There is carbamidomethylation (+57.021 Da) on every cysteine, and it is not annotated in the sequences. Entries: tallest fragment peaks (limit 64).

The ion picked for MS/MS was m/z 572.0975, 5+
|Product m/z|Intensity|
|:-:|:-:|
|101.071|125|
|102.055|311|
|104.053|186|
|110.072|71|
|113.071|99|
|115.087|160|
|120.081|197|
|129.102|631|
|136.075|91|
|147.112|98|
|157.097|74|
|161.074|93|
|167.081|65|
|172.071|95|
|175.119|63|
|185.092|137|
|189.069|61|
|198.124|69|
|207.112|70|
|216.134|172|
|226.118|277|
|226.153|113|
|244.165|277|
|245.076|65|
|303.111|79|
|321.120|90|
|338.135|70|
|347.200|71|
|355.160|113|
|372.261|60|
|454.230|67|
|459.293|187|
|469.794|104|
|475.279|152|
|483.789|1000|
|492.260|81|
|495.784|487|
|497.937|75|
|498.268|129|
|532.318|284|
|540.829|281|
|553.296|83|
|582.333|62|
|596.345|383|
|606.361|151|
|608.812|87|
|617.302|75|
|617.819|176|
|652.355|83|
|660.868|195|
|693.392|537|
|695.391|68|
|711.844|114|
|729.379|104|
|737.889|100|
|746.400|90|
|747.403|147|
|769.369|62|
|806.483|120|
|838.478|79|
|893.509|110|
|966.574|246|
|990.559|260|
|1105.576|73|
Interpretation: KKQKPQEVPQENGMEDPSISFSKPK, confident, 99%
Modifications: none
Formula: C124H202N34O41S
Theoretical neutral mass: 2855.4487 Da
Error: +0.8 ppm
Explained intensity: 82%
Bonds covered: 18 of 24
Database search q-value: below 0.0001
Observed mass: 2855.451 Da
Peak labels: y1 = 147.112; y2 = 244.165; y3 = 372.261; y4 = 459.293; y5 = 606.361; y6 = 693.392; y6++ = 347.200; y7 = 806.483; y8 = 893.509; y9 = 990.559; y9++ = 495.784; y10++ = 553.296; y11++ = 617.819; y13++ = 711.844; b2++ = 129.102; b8 = 966.574; b8++ = 483.789; b9++ = 532.318; b10++ = 596.345; b11++ = 660.868; b13++ = 746.400; b13+++ = 497.937; y2-H2O = 226.153; y11-H2O++ = 608.812; b8-NH3++ = 475.279; b11-NH3++ = 652.355; b13-NH3++ = 737.889; int PS-CO = 157.097; int GM-CO = 161.074; int PS-H2O = 167.081; int NG = 172.071; int PS = 185.092; int GM = 189.069; int PQ-CO = 198.124; int SK = 216.134; int PQ = 226.118; int ED = 245.076; int NGM = 303.111; int PQE = 355.160; int PQEV = 454.230; Q immonium = 101.071; E immonium = 102.055; M immonium = 104.053; F immonium = 120.081; b13+++ iso1 = 498.268

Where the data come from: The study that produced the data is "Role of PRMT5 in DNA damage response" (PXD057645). The sample was prepared from Homo sapiens. Digestion was done with trypsin. Acquired on Orbitrap Exploris 240 with HCD.